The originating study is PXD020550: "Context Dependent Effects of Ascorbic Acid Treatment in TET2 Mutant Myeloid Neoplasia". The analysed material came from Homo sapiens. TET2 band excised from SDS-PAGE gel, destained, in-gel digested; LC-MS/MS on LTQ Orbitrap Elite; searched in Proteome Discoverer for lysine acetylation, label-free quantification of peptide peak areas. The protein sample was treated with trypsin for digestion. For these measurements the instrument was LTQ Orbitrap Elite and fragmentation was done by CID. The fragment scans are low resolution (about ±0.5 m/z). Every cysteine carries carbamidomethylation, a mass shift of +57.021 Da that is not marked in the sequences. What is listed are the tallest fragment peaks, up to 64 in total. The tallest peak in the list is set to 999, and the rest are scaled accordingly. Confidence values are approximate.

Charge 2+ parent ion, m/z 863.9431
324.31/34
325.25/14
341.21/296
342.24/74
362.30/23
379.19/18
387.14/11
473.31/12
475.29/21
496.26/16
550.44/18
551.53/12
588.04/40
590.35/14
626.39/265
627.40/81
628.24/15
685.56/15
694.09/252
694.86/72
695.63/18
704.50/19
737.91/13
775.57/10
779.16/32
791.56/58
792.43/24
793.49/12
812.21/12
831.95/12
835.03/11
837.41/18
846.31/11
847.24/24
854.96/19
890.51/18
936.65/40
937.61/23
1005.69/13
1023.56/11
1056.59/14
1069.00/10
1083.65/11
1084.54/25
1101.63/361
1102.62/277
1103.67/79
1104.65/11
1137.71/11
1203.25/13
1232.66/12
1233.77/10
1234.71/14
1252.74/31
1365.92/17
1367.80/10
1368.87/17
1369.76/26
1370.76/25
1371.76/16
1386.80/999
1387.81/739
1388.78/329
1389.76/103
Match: K[+42.0106]K[+42.0106]PGMPNVSNDLSQK
Confidence: probable, 90%
Lower-ranked matches: n/a
PTMs: acetylation on K1 and acetylation on K2 | Formula: C73H123N21O25S | Error: -0.2 ppm | Intensity explained: 75% | Backbone bonds with an ion: 6 of 14 | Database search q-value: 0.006 | Measured neutral mass: 1725.872 Da
Explained peaks:
324.31 b2-NH3+
341.21 b2+
362.30 y3+
475.29 y4+
626.39 b5+
627.40 b5+ 13C
694.09 y13++
779.16 y14++
791.56 y7+
792.43 y7+ 13C
936.65 b8+
937.61 b8+ 13C
1084.54 y10-NH3+
1101.63 y10+
1102.62 y10+ 13C
1252.74 b11+
1369.76 y13-NH3+
1370.76 y13-NH3+ 13C
1386.80 y13+
1387.81 y13+ 13C